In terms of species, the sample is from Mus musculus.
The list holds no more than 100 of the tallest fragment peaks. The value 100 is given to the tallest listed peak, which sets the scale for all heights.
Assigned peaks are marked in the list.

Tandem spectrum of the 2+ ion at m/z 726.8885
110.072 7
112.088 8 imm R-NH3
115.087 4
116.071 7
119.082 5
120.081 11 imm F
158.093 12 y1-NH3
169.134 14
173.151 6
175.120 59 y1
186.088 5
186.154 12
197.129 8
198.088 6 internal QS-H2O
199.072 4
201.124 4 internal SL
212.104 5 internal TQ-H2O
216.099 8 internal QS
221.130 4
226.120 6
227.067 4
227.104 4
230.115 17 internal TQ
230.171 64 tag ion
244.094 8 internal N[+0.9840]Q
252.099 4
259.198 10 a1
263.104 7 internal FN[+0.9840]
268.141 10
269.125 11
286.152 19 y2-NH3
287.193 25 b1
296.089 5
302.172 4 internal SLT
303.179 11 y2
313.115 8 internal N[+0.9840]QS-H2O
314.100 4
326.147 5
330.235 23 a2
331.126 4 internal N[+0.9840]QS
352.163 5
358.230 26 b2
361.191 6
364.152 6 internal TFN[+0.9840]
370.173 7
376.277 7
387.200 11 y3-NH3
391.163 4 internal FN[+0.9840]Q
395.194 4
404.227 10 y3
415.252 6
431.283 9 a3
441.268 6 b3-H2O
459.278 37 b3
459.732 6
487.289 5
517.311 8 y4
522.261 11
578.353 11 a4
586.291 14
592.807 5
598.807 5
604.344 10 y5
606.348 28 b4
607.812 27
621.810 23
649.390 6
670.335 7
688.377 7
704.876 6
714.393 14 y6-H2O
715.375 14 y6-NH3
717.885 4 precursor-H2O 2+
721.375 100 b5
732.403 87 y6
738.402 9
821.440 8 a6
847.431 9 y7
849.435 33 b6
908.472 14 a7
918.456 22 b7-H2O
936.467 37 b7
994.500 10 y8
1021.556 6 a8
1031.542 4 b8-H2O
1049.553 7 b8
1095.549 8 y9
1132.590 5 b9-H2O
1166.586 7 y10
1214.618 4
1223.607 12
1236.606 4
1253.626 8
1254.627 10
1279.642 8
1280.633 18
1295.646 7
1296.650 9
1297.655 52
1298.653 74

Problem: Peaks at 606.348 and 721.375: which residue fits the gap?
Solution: Observed 115.027, residue mass 115.027, matched to asparagine (N) with deamidation.

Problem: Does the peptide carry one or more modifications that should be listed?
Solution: Yes. To be listed: a TMT 6/10/11-plex tag on the N-terminus and deamidation on N5.

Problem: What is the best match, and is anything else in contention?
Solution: [+229.1629]-GATFN[+0.9840]QSLTQR, probability 99%

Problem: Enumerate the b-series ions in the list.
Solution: b1, b2, b3, b4, b5, b6, b7 and b8.